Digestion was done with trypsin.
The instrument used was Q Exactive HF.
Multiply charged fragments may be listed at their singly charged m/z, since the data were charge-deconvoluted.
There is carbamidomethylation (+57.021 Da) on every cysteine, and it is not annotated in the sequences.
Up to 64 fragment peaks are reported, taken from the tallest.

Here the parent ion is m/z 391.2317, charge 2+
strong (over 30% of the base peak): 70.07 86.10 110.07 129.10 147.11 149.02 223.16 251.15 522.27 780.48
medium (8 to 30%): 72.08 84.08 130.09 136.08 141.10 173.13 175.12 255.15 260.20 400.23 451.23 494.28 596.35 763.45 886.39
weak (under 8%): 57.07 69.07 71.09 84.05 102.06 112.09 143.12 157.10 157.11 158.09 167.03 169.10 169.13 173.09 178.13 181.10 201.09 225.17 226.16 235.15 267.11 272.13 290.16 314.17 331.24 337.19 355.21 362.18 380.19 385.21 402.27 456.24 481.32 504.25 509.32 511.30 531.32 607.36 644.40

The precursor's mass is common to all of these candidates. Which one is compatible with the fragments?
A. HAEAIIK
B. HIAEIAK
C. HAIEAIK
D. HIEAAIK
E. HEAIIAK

Answer: D (HIEAAIK). b and y ions matched to peaks: 4 for A, 6 for B, 6 for C, 10 for D and 5 for E.

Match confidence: confident, 98%
Assigned peaks: 84.05 Imm-E-18, 84.08 Imm-K-17, 86.10 Imm-L/I, 102.06 Imm-E, 110.07 Imm-H, 129.10 y1-18, 130.09 y1-17, 147.11 y1, 173.09 EA-28 internal, 201.09 EA internal, 223.16 a2, 251.15 b2, 260.20 y2, 272.13 EAA internal, 314.17 IEA internal, 331.24 y3, 362.18 b3-18, 380.19 b3, 385.21 IEAA internal, 402.27 y4, 451.23 b4, 494.28 a5, 504.25 b5-18, 522.27 b5, 531.32 y5, 644.40 y6